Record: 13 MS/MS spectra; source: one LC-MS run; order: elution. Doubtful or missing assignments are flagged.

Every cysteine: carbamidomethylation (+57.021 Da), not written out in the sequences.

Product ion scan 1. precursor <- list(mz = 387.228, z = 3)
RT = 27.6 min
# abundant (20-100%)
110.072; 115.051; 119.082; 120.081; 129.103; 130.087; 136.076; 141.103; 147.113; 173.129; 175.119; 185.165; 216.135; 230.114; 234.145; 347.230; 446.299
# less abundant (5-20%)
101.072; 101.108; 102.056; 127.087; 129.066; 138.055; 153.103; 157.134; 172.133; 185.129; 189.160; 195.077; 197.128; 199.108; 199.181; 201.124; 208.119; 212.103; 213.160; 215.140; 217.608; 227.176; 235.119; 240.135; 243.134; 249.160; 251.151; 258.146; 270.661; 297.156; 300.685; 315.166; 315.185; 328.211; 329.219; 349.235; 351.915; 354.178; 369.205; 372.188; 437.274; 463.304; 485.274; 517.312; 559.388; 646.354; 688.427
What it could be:
  TQK[GG]ELVLSK - 99%
Elemental formula: C50H90N14O17
Monoisotopic mass: 1158.6608 Da
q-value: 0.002
Protein: Centrosomal protein of 295 kDa (CEP295, Q9C0D2)
Protein positions: 1476-1484
Organism: Homo sapiens
Residues whose order the peaks leave open: T1-Q2
Labelled peaks:
mz,ion
147.113,y1
234.145,y2
347.230,y3
446.299,y4
559.388,y5
688.427,y6
230.114,b2
129.103,y1-H2O
130.087,y1-NH3
216.135,y2-H2O
329.219,y3-H2O
215.140,y4-NH3++
212.103,b2-H2O
485.274,int(K[GG]EL)
101.072,Q immonium
101.108,K immonium
102.056,E immonium

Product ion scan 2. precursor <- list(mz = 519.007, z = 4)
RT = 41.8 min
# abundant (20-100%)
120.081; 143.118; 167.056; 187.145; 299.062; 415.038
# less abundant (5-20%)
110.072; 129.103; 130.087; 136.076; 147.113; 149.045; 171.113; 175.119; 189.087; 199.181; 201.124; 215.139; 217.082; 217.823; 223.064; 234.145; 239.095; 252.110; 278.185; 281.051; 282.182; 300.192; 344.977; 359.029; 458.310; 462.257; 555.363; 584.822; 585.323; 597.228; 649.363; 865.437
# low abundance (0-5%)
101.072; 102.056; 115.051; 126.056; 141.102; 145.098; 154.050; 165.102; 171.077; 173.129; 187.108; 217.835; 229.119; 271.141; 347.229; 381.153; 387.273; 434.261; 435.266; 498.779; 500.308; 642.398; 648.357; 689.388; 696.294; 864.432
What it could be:
  NHETDVNFQGK[GG]NLDTVK - 90%
Elemental formula: C87H137N27O32
Monoisotopic mass: 2071.9923 Da
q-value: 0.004
Protein: Plexin-B2 (PLXNB2, O15031)
Protein positions: 680-696
Organism: Homo sapiens
Specificity: one end was not made by the enzyme
Residues whose order the peaks leave open: N1-H2, T4-D5, N7-K11, N12-L13, T15-V16
Labelled peaks:
mz,ion
147.113,y1
347.229,y3
462.257,y4
689.388,y6
252.110,b2
381.153,b3
597.228,b5
696.294,b6
129.103,y1-H2O
130.087,y1-NH3
101.072,Q immonium
102.056,E immonium
110.072,H immonium
120.081,F immonium

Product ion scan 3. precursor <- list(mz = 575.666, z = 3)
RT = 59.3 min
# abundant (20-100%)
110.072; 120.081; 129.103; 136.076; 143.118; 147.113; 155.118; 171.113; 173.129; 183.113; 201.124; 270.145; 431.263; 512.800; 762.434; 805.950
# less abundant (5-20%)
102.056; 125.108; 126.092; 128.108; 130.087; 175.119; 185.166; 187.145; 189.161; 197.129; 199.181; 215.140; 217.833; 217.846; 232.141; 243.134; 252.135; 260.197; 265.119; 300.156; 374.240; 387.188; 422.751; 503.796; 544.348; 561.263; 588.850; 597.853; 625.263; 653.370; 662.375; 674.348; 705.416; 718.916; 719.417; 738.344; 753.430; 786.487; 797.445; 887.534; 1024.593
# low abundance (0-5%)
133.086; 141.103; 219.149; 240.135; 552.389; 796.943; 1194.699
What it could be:
  LSSLEGLHTK[GG]LGNIK with an M+1 precursor - 99%
Elemental formula: C75H130N22O24
Monoisotopic mass: 1722.9628 Da
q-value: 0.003
Protein: Nischarin (NISCH, Q9Y2I1)
Protein positions: 344-358
Organism: Homo sapiens
Residues whose order the peaks leave open: G6-L7
Labelled peaks:
mz,ion
147.113,y1
260.197,y2
374.240,y3
431.263,y4
544.348,y5
786.487,y6
887.534,y7
1024.593,y8
512.800,y8++
1194.699,y10
597.853,y10++
662.375,y11++
718.916,y12++
762.434,y13++
805.950,y14++
201.124,b2
129.103,y1-H2O
130.087,y1-NH3
503.796,y8-H2O++
588.850,y10-H2O++
653.370,y11-H2O++
753.430,y13-H2O++
796.943,y14-H2O++
183.113,b2-H2O
270.145,b3-H2O
173.129,a2
143.118,int(GL-CO)
171.113,int(GL)
215.140,int(LE-CO)
243.134,int(LE)
300.156,int(LEG)
387.188,int(SLEG)
102.056,E immonium
110.072,H immonium
719.417,y12++ isotope
797.445,y14-H2O++ isotope

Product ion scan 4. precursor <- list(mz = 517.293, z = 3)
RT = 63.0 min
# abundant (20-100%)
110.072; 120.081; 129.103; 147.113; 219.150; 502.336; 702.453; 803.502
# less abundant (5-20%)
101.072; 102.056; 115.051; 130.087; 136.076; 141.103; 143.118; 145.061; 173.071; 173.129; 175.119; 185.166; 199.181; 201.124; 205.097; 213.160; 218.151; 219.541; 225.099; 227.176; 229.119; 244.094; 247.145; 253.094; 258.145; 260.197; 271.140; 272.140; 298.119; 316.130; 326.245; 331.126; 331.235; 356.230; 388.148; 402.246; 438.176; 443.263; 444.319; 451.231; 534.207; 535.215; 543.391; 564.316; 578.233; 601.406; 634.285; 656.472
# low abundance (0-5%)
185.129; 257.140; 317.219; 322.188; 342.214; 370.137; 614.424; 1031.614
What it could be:
  VFGSQN[Deamidated]LTTVK[GG]LK - 85%
  none of these - 15%
Elemental formula: C69H116N18O22
Monoisotopic mass: 1548.8512 Da
Protein: Hypoxia up-regulated protein 1 (HYOU1, Q9Y4L1)
Protein positions: 510-522
Organism: Homo sapiens
Residues whose order the peaks leave open: V1-F2, G3-Q5
Labelled peaks:
mz,ion
147.113,y1
260.197,y2
502.336,y3
601.406,y4
702.453,y5
803.502,y6
1031.614,y8
247.145,b2
634.285,b6
129.103,y1-H2O
130.087,y1-NH3
219.150,a2
145.061,int(GS)
173.129,int(TV-CO)
201.124,int(TV)
205.097,int(FG)
229.119,int(N[Deamidated]L)
244.094,int(QN[Deamidated])
331.126,int(SQN[Deamidated])
342.214,int(VK[GG])
356.230,int(K[GG]L)
388.148,int(GSQN[Deamidated])
443.263,int(TVK[GG])
101.072,Q immonium
120.081,F immonium

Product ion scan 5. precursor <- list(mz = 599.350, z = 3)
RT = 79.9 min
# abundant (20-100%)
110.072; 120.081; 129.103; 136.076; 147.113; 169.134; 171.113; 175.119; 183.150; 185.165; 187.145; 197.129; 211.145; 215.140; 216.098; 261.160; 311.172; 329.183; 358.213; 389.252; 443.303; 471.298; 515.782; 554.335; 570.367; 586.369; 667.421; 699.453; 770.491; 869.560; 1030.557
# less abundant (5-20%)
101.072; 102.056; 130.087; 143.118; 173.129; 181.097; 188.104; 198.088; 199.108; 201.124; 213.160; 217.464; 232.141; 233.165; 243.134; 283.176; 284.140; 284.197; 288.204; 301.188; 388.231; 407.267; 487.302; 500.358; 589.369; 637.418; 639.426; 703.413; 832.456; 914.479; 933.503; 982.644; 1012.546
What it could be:
  PVPIFLVPTENSIK[GG]K - 99%
Elemental formula: C84H138N20O23
Monoisotopic mass: 1795.0244 Da
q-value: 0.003
Protein: E3 ubiquitin-protein ligase DTX3L (DTX3L, Q8TDB6)
Protein positions: 81-95
Organism: Homo sapiens
Residues whose order the peaks leave open: P1-V2, P3-I4, S12-I13
Labelled peaks:
mz,ion
147.113,y1
389.252,y2
589.369,y4
703.413,y5
832.456,y6
933.503,y7
1030.557,y8
515.782,y8++
197.129,b2
407.267,b4
554.335,b5
667.421,b6
129.103,y1-H2O
130.087,y1-NH3
1012.546,y8-H2O
169.134,a2
639.426,a6
358.213,int(PIF)
471.298,int(PIFL)
570.367,int(PIFLV)
102.056,E immonium
120.081,F immonium

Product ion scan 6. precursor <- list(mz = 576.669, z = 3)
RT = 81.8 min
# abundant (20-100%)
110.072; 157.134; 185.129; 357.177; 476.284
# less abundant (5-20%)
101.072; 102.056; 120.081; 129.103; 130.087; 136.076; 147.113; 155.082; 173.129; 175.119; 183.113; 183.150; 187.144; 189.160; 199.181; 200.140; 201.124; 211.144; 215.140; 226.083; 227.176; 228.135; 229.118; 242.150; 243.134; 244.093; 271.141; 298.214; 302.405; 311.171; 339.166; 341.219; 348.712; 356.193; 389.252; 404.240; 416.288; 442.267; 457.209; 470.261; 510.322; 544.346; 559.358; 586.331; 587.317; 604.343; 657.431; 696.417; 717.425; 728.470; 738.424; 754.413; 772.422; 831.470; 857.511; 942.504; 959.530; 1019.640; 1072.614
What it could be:
  ALLENLLQNIQSK[GG]K with an M+2 precursor - 98%
Elemental formula: C75H132N22O24
Monoisotopic mass: 1724.9785 Da
Protein: Inositol polyphosphate 4-phosphatase type II (INPP4B, O15327)
Protein positions: 804-817
Organism: Homo sapiens
Residues whose order the peaks leave open: A1-L2, E4-L6
Labelled peaks:
mz,ion
147.113,y1
389.252,y2
476.284,y3
604.343,y4
717.425,y5
831.470,y6
959.530,y7
1072.614,y8
185.129,b2
298.214,b3
129.103,y1-H2O
130.087,y1-NH3
586.331,y4-H2O
587.317,y4-NH3
942.504,y7-NH3
157.134,a2
339.166,int(LEN-H2O)
341.219,int(NLL)
356.193,int(LQN)
357.177,int(LEN)
470.261,int(LLEN)
101.072,Q immonium
102.056,E immonium

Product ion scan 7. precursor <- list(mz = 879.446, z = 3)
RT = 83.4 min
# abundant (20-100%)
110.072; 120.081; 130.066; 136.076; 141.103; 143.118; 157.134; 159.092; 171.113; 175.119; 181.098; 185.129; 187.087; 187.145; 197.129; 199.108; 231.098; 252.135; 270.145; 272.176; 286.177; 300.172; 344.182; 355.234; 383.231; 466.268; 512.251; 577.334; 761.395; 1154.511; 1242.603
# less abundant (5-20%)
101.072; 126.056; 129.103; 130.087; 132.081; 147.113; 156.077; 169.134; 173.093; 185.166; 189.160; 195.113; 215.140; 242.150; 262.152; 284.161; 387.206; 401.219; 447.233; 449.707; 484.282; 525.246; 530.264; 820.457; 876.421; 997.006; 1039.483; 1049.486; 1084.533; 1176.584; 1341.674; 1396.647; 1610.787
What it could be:
  LWTEIPTAITIK[GG]DYDSNLNASR with an M+1 precursor - 90%
Elemental formula: C116H183N31O39
Monoisotopic mass: 2634.3289 Da
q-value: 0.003
Protein: Inositol 1,4,5-trisphosphate-gated calcium channel ITPR3 (ITPR3, Q14573)
Protein positions: 802-823
Organism: Homo sapiens
Residues whose order the peaks leave open: L1-W2, P6-I9, T10-I11, S16-L18, N19-A20
Labelled peaks:
mz,ion
175.119,y1
262.152,y2
447.233,y4
761.395,y7
876.421,y8
1039.483,y9
1154.511,y10
1396.647,y11
1610.787,y13
997.006,y17++
300.172,b2
401.219,b3
530.264,b4
512.251,b4-H2O
272.176,a2
252.135,int(PTA-H2O)
270.145,int(PTA)
286.177,int(TAI)
344.182,int(TEI)
383.231,int(IPTA)
136.076,Y immonium
159.092,W immonium

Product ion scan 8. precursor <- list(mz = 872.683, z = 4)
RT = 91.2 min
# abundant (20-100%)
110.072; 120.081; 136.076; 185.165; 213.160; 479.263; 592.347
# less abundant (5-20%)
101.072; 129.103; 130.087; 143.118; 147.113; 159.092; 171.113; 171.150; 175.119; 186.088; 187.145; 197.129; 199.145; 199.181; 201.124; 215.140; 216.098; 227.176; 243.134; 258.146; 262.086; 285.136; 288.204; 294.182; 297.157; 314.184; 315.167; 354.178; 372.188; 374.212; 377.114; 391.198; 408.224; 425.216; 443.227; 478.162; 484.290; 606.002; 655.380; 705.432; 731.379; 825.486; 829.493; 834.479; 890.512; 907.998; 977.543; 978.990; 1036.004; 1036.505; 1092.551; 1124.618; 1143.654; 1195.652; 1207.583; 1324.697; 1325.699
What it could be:
  VLEK[GG]AGLTM[Oxidation]NDIDAFEFHEAFSGQILANFK with an M+2 precursor - 80%
  VLEK[GG]AGLTM[Oxidation]N[Deamidated]DIDAFEFHEAFSGQILANFK with an M+1 precursor - 20%
A deamidated peptide is hard to tell from a heavier isotope of the unmodified one.
Protein: Trifunctional enzyme subunit beta, mitochondrial (HADHB, P55084)
Protein positions: 362-391
Organism: Homo sapiens
Labelled peaks, taking the likeliest candidate:
mz,ion
147.113,y1
294.182,y2
408.224,y3
479.263,y4
592.347,y5
705.432,y6
890.512,y8
977.543,y9
1124.618,y10
1195.652,y11
1324.697,y12
731.379,y13++
1036.004,y18++
1092.551,y19++
213.160,b2
655.380,b5
825.486,b7
129.103,y1-H2O
130.087,y1-NH3
391.198,y3-NH3
185.165,a2
143.118,int(GL-CO)
171.113,int(GL)
186.088,int(GQ)
187.145,int(LT-CO)
197.129,int(LT-H2O)
199.181,int(IL-CO)
215.140,int(LT)
227.176,int(IL)
243.134,int(LE)
262.086,int(M[Oxidation]N)
285.136,int(FH)
314.184,int(K[GG]A)
354.178,int(EK[GG]-H2O)
372.188,int(EK[GG])
377.114,int(M[Oxidation]ND)
425.216,int(EK[GG]A-H2O)
443.227,int(EK[GG]A)
478.162,int(TM[Oxidation]ND)
484.290,int(K[GG]AGL)
101.072,Q immonium
110.072,H immonium
120.081,F immonium
1036.505,y18++ isotope
1325.699,y12 isotope

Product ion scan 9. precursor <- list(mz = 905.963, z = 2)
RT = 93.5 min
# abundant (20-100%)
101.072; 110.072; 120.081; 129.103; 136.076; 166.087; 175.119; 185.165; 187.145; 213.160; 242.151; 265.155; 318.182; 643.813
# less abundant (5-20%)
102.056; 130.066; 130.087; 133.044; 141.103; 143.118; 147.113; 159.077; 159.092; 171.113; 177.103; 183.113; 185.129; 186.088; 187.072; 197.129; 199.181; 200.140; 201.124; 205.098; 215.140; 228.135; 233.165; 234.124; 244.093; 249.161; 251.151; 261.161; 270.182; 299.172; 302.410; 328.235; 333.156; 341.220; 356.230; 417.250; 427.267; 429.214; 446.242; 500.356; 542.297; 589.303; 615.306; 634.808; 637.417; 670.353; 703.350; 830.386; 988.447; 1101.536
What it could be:
  K[GG]LADQCTGLQGFLVF - 99%
Elemental formula: C81H127N21O24S
Monoisotopic mass: 1809.9084 Da
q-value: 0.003
Specificity: one end was not made by the enzyme
Residues whose order the peaks leave open: K1-L2, T7-G8, F12-L13
Labelled peaks:
mz,ion
166.087,y1
265.155,y2
356.230,b2
427.267,b3
542.297,b4
670.353,b5
830.386,b6
988.447,b8
1101.536,b9
615.306,b10++
643.813,b11++
634.808,b11-H2O++
328.235,a2
299.172,int(GLQ)
318.182,int(GFL)
333.156,int(QGF)
417.250,int(GFLV)
446.242,int(LQGF)
101.072,Q immonium
120.081,F immonium
133.044,C(cam) immonium

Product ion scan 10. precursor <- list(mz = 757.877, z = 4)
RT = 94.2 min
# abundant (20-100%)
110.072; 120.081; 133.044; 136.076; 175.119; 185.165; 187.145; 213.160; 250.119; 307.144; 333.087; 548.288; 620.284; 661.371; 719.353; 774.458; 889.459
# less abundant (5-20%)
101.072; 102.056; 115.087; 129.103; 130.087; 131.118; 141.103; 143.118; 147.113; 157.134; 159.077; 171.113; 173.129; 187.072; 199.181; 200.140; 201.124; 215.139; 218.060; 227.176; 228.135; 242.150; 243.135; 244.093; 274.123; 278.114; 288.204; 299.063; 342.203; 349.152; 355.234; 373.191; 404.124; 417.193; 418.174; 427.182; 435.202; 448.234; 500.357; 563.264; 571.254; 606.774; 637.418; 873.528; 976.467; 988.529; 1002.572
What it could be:
  VLCGDAGEDAECHAAK[GG]LLEVIILQCK with an M+2 precursor - 90%
Elemental formula: C127H212N36O43S3
Monoisotopic mass: 3025.4671 Da
Protein: Importin-8 (IPO8, O15397)
Protein positions: 725-750
Organism: Homo sapiens
Residues whose order the peaks leave open: G4-L18
Labelled peaks:
mz,ion
147.113,y1
307.144,y2
435.202,y3
548.288,y4
661.371,y5
774.458,y6
873.528,y7
1002.572,y8
976.467,y25+++
213.160,b2
373.191,b3
129.103,y1-H2O
130.087,y1-NH3
417.193,y3-H2O
418.174,y3-NH3
185.165,a2
244.093,int(GDA)
333.087,int(CGD)
342.203,int(LEV)
355.234,int(ILQ)
404.124,int(CGDA)
101.072,Q immonium
102.056,E immonium
110.072,H immonium
133.044,C(cam) immonium

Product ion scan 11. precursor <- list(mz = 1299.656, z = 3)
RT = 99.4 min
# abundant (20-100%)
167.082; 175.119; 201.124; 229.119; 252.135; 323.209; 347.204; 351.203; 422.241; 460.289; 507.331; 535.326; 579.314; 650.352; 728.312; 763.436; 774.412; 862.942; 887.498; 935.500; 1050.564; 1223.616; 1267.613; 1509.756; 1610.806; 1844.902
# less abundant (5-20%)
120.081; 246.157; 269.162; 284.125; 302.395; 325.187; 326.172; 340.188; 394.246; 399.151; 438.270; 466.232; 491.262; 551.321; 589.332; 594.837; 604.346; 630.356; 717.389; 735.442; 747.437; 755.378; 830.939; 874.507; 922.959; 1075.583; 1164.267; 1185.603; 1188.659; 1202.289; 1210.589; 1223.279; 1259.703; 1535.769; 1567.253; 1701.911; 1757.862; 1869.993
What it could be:
  DLPPGVALPLESNLAFM[Oxidation]NGVSFTK[GG]GCYIGQELTAR with an M+1 precursor - 95%
Elemental formula: C172H271N45O54S2
Monoisotopic mass: 3894.9284 Da
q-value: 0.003
Protein: Iron-sulfur cluster assembly factor IBA57, mitochondrial (IBA57, Q5T440)
Protein positions: 234-268
Organism: Homo sapiens
Residues whose order the peaks leave open: D1-L2, P4-V6, P9-V20
Labelled peaks:
mz,ion
175.119,y1
246.157,y2
347.204,y3
460.289,y4
589.332,y5
717.389,y6
774.412,y7
887.498,y8
1050.564,y9
1210.589,y10
1267.613,y11
1509.756,y12
755.378,y12++
1610.806,y13
1757.862,y14
1844.902,y15
922.959,y15++
1567.253,y27++
1223.279,y33+++
229.119,b2
326.172,b3
579.314,b6
650.352,b7
763.436,b8
201.124,a2
551.321,a6
735.442,a8
252.135,int(PPG)
325.187,int(PGVA)
340.188,int(PLE)
351.203,int(PPGV)
422.241,int(PPGVA)
438.270,int(PGVAL)
491.262,int(FTK[GG])
535.326,int(PPGVAL)
120.081,F immonium
1223.616,y33+++ isotope

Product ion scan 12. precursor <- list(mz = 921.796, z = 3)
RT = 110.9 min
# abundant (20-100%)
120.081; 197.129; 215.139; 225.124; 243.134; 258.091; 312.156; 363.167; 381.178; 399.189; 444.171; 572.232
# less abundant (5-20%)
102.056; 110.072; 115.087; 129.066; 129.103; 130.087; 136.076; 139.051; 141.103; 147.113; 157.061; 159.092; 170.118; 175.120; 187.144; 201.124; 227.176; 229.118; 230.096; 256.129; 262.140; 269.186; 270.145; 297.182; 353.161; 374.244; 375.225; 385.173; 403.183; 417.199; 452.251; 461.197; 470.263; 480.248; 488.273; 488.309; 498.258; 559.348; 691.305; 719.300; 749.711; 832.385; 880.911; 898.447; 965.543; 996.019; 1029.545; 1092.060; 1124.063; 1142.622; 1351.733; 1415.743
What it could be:
  EISSVPCWQFISWISHM[Oxidation]VALLDK with an M+1 precursor - 95%
Elemental formula: C127H192N30O35S2
Monoisotopic mass: 2761.3608 Da
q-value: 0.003
Protein: DNA-dependent protein kinase catalytic subunit (PRKDC, P78527)
Protein positions: 3486-3508
Organism: Homo sapiens
Residues whose order the peaks leave open: E1-I2, P6-I11, S12-W13, S15-V18
Labelled peaks:
mz,ion
147.113,y1
262.140,y2
375.225,y3
488.309,y4
559.348,y5
1029.545,y9
1142.622,y10
1415.743,y12
1124.063,y18++
243.134,b2
417.199,b4
129.103,y1-H2O
130.087,y1-NH3
965.543,y9-CH4SO
1351.733,y12-CH4SO
1092.060,y18-CH4SO++
225.124,b2-H2O
312.156,b3-H2O
399.189,b4-H2O
498.258,b5-H2O
102.056,a1
215.139,a2
197.129,int(VP)
201.124,int(IS)
227.176,int(LL)
229.118,int(LD)
230.096,int(PC-CO)
258.091,int(PC)
444.171,int(PCW)
572.232,int(PCWQ)
719.300,int(PCWQF)
832.385,int(PCWQFI)
110.072,H immonium
120.081,F immonium
159.092,W immonium

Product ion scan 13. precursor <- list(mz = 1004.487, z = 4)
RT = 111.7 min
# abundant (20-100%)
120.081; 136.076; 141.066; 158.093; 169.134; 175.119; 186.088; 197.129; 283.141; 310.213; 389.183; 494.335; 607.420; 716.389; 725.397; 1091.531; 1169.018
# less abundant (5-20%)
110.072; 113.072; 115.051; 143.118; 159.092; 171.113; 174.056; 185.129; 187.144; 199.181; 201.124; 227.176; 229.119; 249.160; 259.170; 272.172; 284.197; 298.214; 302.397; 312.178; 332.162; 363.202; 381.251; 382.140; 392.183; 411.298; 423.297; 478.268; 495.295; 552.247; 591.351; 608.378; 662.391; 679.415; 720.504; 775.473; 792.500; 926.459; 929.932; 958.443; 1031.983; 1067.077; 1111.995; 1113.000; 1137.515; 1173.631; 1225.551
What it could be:
  VDGPFFLEIDFIGVFTDPAHTEEFAYENSPELNPR with an M+2 precursor - 60%
  none of these - 40%
Labelled peaks:
mz,ion
175.119,y1
272.172,y2
725.397,y6
363.202,y6++
158.093,y1-NH3
110.072,H immonium
120.081,F immonium
136.076,Y immonium

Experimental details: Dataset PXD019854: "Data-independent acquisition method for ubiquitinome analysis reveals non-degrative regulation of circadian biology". This one is from Homo sapiens. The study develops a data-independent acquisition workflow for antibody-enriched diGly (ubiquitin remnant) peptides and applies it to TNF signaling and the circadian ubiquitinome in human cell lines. The sample: strain: U2OS; material: cells; treatment: MG132 (proteasome inhibitor); dose: 10 µM; time: 4 h; medium: DMEM with 10% fetal bovine serum; extract: diGly (K-ε-GG) antibody enrichment; fraction: pool P2. Cleavage enzyme: trypsin. Run on Q Exactive, fragmented with HCD.